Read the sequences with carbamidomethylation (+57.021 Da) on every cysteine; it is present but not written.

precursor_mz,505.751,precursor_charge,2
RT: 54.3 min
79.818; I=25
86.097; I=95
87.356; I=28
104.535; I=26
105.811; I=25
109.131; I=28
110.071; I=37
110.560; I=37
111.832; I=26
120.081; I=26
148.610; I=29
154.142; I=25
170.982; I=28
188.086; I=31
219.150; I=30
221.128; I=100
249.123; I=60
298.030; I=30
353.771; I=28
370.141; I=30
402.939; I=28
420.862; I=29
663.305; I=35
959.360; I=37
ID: TFVWNSEK 90%
Molecular formula: C47H67N11O14
Matched intensity: 25%
From protein: Sodium/potassium-transporting ATPase subunit beta (ATP1B1, A0A671UZW6)
Organism: Sparus aurata
Neutral mass: 1009.487 Da
Assignments: [(120.08, "immonium F"), (221.13, "a2"), (249.12, "b2"), (663.31, "y5")]

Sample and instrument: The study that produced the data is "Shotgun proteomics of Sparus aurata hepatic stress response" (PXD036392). The biological source of the sample is Sparus aurata. Protein cleavage by trypsin. Tandem mass spectra were obtained on Q Exactive.